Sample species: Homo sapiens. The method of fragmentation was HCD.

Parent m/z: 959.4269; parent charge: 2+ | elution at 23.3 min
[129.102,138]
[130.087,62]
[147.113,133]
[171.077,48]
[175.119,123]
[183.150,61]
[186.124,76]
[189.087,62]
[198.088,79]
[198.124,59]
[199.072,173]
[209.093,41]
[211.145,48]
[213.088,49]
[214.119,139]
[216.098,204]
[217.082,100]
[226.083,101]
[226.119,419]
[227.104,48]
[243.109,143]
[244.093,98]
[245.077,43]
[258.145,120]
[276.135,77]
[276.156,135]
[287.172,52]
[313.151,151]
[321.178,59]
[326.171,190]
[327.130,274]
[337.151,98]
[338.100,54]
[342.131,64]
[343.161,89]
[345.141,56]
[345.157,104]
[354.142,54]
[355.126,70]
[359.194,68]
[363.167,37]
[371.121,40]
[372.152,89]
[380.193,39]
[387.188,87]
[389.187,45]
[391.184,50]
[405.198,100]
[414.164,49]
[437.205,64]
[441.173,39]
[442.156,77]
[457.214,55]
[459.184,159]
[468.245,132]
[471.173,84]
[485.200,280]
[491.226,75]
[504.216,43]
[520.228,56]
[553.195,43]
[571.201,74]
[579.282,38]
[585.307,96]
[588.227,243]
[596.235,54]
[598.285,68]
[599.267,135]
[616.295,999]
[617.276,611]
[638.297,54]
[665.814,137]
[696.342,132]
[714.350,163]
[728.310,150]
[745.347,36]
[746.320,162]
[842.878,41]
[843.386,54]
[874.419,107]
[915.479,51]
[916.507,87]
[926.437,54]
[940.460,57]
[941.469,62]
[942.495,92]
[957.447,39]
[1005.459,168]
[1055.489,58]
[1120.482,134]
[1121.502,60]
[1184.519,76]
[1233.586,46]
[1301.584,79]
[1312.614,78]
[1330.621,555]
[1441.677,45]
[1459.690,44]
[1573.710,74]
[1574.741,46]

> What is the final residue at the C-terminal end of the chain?
Lysine, K.

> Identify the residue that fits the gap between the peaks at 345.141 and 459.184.
Here the gap is 114.043, a match for asparagine (N) with its residue mass of 114.043.

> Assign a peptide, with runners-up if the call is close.
* DTQNEPLDMKEPDEEK, near certain

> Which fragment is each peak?
147.11 y1, 276.16 y2, 405.20 y3, 520.23 y4, 617.28 y5, 746.32 y6, 874.42 y7, 1005.46 y8, 1120.48 y9, 1330.62 y11, 665.81 y11²⁺, 1573.71 y13, 217.08 b2, 345.14 b3, 459.18 b4, 588.23 b5, 1301.58 b11, 129.10 y1-H2O, 130.09 y1-NH3, 258.15 y2-H2O, 387.19 y3-H2O, 599.27 y5-H2O, 728.31 y6-H2O, 1312.61 y11-H2O, 842.88 y14-NH3²⁺, 199.07 b2-H2O, 327.13 b3-H2O, 441.17 b4-H2O, 442.16 b4-NH3, 571.20 b5-NH3, 189.09 a2, 183.15 internal PL-CO, 209.09 internal EP-H2O, 211.15 internal PL, 213.09 internal PD, 216.10 internal NE-CO, 226.08 internal NE-H2O, 227.10 internal EP, 243.11 internal QN, 244.09 internal NE, 245.08 internal DE, 326.17 internal PLD, 342.13 internal EPD, 354.14 internal QNE-H2O, 372.15 internal QNE, 389.19 internal MKE, 457.21 internal PLDM, 471.17 internal EPDE, 504.22 internal DMKE, 585.31 internal PLDMK, 714.35 internal PLDMKE, 843.39 y14-NH3²⁺ 13C

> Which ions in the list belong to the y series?
y1, y2, y3, y4, y5, y6, y7, y8, y9, y11 and y13.

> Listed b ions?
b2, b3, b4, b5 and b11.

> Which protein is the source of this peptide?
Leucine-rich repeat flightless-interacting protein 1 (LRRFIP1, Q32MZ4), residues 539 to 554.

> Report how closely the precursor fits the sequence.
The computed m/z is 959.4228; the error is therefore +4.3 ppm.